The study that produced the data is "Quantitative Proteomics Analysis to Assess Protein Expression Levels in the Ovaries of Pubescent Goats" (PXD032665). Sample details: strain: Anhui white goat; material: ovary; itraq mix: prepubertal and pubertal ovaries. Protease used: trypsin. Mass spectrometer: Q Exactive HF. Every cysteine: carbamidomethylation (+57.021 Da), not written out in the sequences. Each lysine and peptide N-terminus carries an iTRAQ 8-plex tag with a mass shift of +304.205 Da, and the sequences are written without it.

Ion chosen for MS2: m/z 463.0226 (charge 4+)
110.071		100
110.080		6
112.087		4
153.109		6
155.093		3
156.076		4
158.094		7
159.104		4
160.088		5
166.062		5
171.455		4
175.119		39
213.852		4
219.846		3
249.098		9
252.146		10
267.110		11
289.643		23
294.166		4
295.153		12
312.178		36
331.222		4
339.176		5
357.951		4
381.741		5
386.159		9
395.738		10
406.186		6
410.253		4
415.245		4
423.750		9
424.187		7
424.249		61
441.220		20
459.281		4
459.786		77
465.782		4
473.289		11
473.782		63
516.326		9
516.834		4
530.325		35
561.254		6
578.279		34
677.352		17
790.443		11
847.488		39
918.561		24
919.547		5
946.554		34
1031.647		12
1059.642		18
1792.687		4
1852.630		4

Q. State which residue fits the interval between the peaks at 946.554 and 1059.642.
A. Between the peaks lies a gap of 113.088, matching leucine or isoleucine (L/I), for which the residue mass is 113.084.

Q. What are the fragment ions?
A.
175.12 → y1
312.18 → y2
441.22 → y3
578.28 → y4
289.64 → y4++
677.35 → y5
339.18 → y5++
790.44 → y6
331.22 → b3++
395.74 → b4++
847.49 → b5
424.25 → b5++
946.55 → b6
473.78 → b6++
1059.64 → b7
530.33 → b7++
158.09 → y1-NH3
294.17 → y2-H2O
295.15 → y2-NH3
424.19 → y3-NH3
561.25 → y4-NH3
415.25 → b5-H2O++
918.56 → a6
1031.65 → a7
249.10 → int HE-H2O
267.11 → int HE
110.07 → Imm-H
112.09 → Imm-R-NH3

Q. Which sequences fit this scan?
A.
  RTVEGVLIVHEHR [99%]